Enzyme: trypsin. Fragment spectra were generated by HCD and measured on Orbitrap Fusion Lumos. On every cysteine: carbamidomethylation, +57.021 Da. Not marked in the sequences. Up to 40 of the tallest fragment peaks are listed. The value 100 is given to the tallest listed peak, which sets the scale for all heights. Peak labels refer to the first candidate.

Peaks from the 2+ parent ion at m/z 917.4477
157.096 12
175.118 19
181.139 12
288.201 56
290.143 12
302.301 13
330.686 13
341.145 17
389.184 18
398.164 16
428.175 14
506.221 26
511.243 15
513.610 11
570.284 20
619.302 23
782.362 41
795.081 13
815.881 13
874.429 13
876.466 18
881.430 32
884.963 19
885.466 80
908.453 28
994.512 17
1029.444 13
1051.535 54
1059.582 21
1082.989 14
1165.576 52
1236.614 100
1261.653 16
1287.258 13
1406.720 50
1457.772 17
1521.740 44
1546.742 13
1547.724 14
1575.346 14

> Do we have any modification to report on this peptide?
No, there is none to report.

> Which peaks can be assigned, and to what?
175.118: y1
290.143: y2
506.221: y4
619.302: y5
782.362: y6
881.430: y7
994.512: y8
1051.535: y9
1165.576: y10
1236.614: y11
1406.720: y13
1521.740: y14
428.175: b4
157.096: a2
341.145: PQD internal
398.164: PQDG internal

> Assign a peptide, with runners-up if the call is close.
SPQDGLANGIVYISEDR
Match confidence: 99%

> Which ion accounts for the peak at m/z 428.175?
That peak, m/z 428.175, is b4: the first 4 residues (SPQD), charge 1+.

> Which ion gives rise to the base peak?
At m/z 1236.614 the ion is y11, which denotes the last 11 residues (ANGIVYISEDR), charge 1+.